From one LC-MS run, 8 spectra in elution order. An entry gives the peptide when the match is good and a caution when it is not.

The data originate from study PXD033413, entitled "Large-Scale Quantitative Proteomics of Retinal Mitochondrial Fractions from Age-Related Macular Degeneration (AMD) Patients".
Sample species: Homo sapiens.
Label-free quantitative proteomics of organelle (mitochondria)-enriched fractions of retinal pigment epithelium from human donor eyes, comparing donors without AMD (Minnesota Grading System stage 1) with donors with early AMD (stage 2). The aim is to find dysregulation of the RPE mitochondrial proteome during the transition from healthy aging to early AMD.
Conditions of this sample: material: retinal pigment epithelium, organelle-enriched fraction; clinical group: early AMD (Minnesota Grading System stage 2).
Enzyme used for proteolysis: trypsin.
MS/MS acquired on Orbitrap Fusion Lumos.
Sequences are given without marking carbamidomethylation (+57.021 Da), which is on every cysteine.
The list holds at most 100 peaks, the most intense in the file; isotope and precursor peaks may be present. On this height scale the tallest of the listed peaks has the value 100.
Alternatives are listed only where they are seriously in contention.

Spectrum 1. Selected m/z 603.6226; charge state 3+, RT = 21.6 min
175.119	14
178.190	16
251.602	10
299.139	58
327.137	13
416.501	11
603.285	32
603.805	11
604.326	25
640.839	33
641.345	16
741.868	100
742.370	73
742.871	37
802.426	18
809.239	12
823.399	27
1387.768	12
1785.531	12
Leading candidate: YYSDGQHRPPPAQHR
Match confidence: high
PTMs: none; Chemical formula: C79H113N27O23; Monoisotopic mass: 1807.8503 Da; Taxon: Homo sapiens; Order not shown by the fragments: S3-D4, G5-R8, P9-H14
Assigned peaks: y1+ at 175.119, a2+ at 299.139, b2+ at 327.137, y11++ at 640.839, y11++ iso1 at 641.345, y13++ at 741.868, y13++ iso1 at 742.370, y13++ iso2 at 742.871, y7+ at 802.426, y14++ at 823.399

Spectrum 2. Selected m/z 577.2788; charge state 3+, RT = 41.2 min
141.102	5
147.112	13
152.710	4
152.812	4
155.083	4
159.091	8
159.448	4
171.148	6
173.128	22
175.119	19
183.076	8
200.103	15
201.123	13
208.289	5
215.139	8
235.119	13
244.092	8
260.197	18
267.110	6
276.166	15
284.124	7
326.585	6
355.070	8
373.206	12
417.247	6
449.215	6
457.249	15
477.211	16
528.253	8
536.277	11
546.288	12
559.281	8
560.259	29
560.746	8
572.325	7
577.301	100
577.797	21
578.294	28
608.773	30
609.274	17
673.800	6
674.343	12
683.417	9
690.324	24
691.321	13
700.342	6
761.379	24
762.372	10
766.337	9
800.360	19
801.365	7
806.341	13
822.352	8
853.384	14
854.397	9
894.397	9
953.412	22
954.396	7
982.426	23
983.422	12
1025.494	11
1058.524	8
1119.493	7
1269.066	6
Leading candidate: no reliable match

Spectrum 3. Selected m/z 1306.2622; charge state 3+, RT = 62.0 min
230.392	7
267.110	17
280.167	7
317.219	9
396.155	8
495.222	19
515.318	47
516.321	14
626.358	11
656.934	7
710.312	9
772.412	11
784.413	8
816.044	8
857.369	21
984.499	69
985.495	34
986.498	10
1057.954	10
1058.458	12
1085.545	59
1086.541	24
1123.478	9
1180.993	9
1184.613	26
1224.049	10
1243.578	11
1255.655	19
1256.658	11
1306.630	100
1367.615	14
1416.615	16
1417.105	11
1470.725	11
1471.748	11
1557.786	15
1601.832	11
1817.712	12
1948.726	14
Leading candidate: HEEVSQFKEEGDASEDSPLSSASSQAVTPDEQPTLGK
Match confidence: high
PTMs: none; Chemical formula: C163H254N44O68; Monoisotopic mass: 3915.7770 Da; Taxon: Homo sapiens; Order not shown by the fragments: H1-E2, S5-Q6, K8-E10, G11-D16, S17-L19, S20-A22, S24-Q25, P29-D30, E31-Q32, P33-T34, L35-K37
Assigned peaks: b2+ at 267.110, y3+ at 317.219, b3+ at 396.155, b4+ at 495.222, y5+ at 515.318, y5+ iso1 at 516.321, y6-NH3+ at 626.358, b6+ at 710.312, y7+ at 772.412, b7+ at 857.369, y9+ at 984.499, y9+ iso1 at 985.495, y9+ iso2 at 986.498, b19++ at 1057.954, b19++ iso1 at 1058.458, y10+ at 1085.545, y10+ iso1 at 1086.541, y11+ at 1184.613, b23++ at 1224.049, b10+ at 1243.578, y12+ at 1255.655, y12+ iso1 at 1256.658, b27++ at 1416.615, b27++ iso1 at 1417.105, y14+ at 1470.725, y15+ at 1557.786, b16+ at 1817.712

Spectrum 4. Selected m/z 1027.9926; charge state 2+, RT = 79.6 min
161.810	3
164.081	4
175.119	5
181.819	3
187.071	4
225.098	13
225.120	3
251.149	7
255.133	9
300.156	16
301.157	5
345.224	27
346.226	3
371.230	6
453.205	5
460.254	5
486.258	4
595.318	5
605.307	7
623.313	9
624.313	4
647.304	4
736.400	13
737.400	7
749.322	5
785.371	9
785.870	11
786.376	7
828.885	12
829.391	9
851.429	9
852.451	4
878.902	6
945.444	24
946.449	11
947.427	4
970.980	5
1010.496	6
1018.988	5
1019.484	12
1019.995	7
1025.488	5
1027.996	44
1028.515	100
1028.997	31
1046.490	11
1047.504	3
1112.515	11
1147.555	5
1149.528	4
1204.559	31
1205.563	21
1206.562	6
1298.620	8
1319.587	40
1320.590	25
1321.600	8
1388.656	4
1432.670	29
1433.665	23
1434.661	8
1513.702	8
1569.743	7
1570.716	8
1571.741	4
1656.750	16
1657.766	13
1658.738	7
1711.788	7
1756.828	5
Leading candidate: not identified

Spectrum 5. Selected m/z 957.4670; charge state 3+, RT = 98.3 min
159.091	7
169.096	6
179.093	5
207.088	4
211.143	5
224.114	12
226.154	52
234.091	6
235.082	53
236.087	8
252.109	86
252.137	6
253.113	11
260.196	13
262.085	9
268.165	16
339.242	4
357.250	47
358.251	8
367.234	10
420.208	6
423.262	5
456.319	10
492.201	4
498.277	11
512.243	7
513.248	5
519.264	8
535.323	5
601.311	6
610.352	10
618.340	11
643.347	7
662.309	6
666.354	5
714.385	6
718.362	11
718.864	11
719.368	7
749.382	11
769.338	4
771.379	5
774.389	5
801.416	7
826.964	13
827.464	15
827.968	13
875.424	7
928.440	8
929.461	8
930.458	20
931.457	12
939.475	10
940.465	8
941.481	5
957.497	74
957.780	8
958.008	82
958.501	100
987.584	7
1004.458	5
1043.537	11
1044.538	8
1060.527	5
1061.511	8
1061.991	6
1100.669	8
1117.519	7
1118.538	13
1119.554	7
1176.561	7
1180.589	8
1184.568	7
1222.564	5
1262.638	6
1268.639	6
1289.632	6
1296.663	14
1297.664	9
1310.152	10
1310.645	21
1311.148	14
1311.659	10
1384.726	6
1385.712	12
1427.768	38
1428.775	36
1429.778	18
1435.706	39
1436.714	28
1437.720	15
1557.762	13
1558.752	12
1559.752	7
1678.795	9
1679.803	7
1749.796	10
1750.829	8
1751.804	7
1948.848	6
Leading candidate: NHPAVVMWSVANEPASHLESAGYYLK
Match confidence: very high
PTMs: none; Chemical formula: C130H192N34O38S; Monoisotopic mass: 2869.3857 Da; Taxon: Homo sapiens; Order not shown by the fragments: N1-H2, P3-V5, W8-V10, N12-E13, P14-S16, G22-Y23, L25-K26
Assigned peaks: immonium W at 159.091, internal PA at 169.096, a2+ at 224.114, b2-NH3+ at 235.082, b2-NH3+ iso1 at 236.087, b2+ at 252.109, b2+ iso1 at 253.113, y2+ at 260.196, internal PAV at 268.165, internal PAVV at 367.234, y3+ at 423.262, internal PAVVM at 498.277, b5+ at 519.264, b6-NH3+ at 601.311, b6+ at 618.340, y5+ at 643.347, y6+ at 714.385, y13++ at 718.362, y13++ iso1 at 718.864, y13++ iso2 at 719.368, b7+ at 749.382, y7+ at 801.416, y16++ at 875.424, y8+ at 930.458, y8+ iso1 at 931.457, b9-H2O+ at 1004.458, y9+ at 1043.537, y9+ iso1 at 1044.538, y19++ at 1061.511, y20-NH3++ at 1118.538, y21++ at 1176.561, y10+ at 1180.589, b12-NH3+ at 1289.632, y24++ at 1310.152, y24++ iso1 at 1310.645, y24++ iso2 at 1311.148, y24++ iso3 at 1311.659, b13+ at 1435.706, b13+ iso1 at 1436.714, b13+ iso2 at 1437.720, y15+ at 1678.795, y15+ iso1 at 1679.803
Probable second peptide in the scan: TCPKPDDLPFSTVVPLK/2 at m/z 957.50, with b2+ at 262.085, y3+ at 357.250, y4+ at 456.319, y9+ at 987.584, y10+ at 1100.669, y13+ at 1427.768, b14+ at 1557.762

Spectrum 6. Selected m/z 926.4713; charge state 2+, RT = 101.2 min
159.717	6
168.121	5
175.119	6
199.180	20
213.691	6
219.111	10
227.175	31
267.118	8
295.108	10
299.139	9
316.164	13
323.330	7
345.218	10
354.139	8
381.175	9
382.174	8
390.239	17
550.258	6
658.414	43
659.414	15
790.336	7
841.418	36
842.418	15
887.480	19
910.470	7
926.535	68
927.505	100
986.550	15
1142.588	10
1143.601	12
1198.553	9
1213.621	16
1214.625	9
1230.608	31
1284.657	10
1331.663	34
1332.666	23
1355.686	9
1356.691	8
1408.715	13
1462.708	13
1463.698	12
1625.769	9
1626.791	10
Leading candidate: ILYMTDEVNDPSLTIK
Match confidence: high
PTMs: none; Chemical formula: C82H134N18O28S; Monoisotopic mass: 1850.9336 Da; Taxon: Homo sapiens; Order not shown by the fragments: D6-E7, N9-D10, P11-K16
Assigned peaks: a2+ at 199.180, b2+ at 227.175, internal YM-CO at 267.118, internal YM at 295.108, b3+ at 390.239, y6+ at 658.414, y6+ iso1 at 659.414, y8+ at 887.480, y9+ at 986.550, y11+ at 1230.608, y12+ at 1331.663, y12+ iso1 at 1332.666, y13+ at 1462.708, y14+ at 1625.769

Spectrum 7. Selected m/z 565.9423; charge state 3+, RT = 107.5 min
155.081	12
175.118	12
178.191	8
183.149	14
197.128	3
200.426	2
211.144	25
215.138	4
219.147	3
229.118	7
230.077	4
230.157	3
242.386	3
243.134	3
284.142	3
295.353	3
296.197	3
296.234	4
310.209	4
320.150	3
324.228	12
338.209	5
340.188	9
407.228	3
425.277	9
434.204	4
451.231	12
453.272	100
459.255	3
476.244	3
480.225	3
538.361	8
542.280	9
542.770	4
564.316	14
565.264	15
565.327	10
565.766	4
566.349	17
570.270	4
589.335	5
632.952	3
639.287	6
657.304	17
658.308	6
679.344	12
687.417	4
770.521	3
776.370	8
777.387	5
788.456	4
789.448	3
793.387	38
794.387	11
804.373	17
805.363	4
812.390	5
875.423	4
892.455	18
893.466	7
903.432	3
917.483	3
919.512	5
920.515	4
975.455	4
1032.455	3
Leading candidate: not identified

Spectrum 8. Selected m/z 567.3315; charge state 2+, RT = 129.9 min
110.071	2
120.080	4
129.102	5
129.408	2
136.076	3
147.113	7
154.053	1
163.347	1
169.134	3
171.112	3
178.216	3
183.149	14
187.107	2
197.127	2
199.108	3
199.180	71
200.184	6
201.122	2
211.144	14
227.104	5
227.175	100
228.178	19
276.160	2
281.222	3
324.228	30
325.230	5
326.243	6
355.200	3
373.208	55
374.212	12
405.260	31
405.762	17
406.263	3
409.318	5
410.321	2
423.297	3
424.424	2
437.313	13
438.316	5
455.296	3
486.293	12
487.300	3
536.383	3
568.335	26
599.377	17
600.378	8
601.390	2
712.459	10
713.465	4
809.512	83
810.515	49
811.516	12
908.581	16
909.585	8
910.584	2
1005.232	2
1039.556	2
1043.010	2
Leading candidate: unidentified
Several fragments fit a peptide of similar m/z: LLVPILLPEK/2 at m/z 567.88, with y1+ at 147.113, b2+ at 227.175, b3+ at 326.243, y3+ at 373.208, b4+ at 423.297, y4+ at 486.293, b5+ at 536.383, y5+ at 599.377, y6+ at 712.459, y7+ at 809.512, y8+ at 908.581